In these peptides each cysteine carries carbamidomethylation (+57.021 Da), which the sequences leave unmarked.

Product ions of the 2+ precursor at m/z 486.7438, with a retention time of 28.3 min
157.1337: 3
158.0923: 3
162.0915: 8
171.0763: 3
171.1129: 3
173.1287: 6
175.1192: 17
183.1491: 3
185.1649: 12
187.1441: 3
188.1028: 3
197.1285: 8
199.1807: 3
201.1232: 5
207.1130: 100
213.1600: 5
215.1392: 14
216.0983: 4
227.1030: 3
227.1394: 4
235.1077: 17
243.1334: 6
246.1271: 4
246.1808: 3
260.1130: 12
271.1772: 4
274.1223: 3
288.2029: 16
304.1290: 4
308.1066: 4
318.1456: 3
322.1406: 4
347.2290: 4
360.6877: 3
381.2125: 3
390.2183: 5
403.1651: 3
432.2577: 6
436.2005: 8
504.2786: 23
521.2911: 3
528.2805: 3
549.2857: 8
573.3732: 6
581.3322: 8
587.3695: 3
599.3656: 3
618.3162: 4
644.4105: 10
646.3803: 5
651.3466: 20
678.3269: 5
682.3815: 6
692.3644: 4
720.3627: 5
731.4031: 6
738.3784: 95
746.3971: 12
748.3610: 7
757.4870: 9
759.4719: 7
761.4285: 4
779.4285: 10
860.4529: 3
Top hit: SFSFSELR [firm]
Elemental formula: C44H65N11O14
Calculated monoisotopic mass: 971.4712 Da
Precursor mass error: +1.9 ppm
Bond coverage: 5 of 7
Protein match: non-specific serine/threonine protein kinase (LOC104224727, A0A1U7W3U3)
Position in protein: 58-65
Observed mass: 971.473 Da
Assignments:
y1 175.1192
y2 288.2029
y4 504.2786
y5 651.3466
y6 738.3784
b2 235.1077
b3 322.1406
y1-NH3 158.0923
y2-NH3 271.1772
y6-H2O 720.3627
y6-H2O++ 360.6877
b3-H2O 304.1290
a2 207.1130
int EL-CO 215.1392
int EL 243.1334

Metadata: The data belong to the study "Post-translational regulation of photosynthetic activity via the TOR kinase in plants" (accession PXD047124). Sample organism: Nicotiana benthamiana. Recorded for this sample: material: leaf; treatment: biotin labelling; extract: streptavidin enrichment of biotinylated proteins. The digest was prepared with trypsin. Measured on Q Exactive (HCD).